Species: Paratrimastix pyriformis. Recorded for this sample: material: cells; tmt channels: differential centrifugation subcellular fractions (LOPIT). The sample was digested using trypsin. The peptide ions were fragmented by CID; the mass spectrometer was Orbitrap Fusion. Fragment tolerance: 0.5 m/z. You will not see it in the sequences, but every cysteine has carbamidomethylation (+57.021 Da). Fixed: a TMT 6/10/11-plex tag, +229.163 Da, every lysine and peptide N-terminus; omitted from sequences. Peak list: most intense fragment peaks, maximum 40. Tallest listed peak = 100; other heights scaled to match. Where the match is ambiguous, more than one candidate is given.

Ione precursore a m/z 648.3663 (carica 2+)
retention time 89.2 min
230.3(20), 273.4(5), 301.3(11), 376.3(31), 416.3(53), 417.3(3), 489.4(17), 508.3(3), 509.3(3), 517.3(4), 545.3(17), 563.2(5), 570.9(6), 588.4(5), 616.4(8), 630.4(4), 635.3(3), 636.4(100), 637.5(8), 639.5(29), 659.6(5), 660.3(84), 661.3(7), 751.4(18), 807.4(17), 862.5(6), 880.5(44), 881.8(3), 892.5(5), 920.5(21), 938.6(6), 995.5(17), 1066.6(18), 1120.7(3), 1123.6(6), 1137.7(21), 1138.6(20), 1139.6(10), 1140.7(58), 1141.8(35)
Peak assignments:
301.3  b1
376.3  y1
416.3  b2
417.3  b2 iso1
489.4  y2
517.3  a3
545.3  b3
636.4  y3
637.5  y3 iso1
639.5  parent-H2O++
660.3  b4
661.3  b4 iso1
751.4  y4
807.4  b5
862.5  y5-H2O
880.5  y5
892.5  a6
920.5  b6
995.5  y6
Likeliest peptide: ADEDFLK, confident
Molecular formula: C53[13C]8H96N10[15N]2O18 | Monoisotopic mass: 1294.7175 Da | Mass error: +0.5 ppm | Cleavages seen: 6 of 6 | Organism: Paratrimastix pyriformis | Precursor neutral mass: 1294.718 Da | Order taken from the database: none